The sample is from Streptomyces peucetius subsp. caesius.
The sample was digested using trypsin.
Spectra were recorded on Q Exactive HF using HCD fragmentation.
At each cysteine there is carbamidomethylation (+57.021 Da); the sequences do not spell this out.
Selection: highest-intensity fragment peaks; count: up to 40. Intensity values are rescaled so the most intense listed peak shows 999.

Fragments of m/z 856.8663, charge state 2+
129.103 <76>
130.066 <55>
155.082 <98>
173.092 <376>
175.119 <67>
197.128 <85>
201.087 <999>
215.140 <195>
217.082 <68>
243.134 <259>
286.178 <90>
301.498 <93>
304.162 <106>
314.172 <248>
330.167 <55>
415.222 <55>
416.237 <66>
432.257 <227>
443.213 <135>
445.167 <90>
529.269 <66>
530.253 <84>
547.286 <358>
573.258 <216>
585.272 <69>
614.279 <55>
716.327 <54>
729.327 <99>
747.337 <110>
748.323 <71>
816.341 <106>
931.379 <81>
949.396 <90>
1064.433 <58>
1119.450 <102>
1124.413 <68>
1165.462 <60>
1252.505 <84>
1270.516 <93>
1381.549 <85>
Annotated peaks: 129.10: y1-H2O; 173.09: a2; 201.09: b2; 215.14: EI-CO internal; 217.08: ES internal; 243.13: EI internal; 286.18: a3; 314.17: b3; 330.17: IES internal; 415.22: a4; 432.26: y3; 443.21: b4; 529.27: y4-H2O; 530.25: b5; 547.29: y4; 747.34: y5-H2O; 748.32: y5-NH3; 949.40: y7-H2O; 1064.43: y8-H2O; 1165.46: y9-H2O; 1252.51: y10-H2O; 1270.52: y10; 1381.55: y11-H2O
Interpretation: AEIESTDSDW[Dioxidation]DREK (toss-up)
Measured neutral mass: 1711.718 Da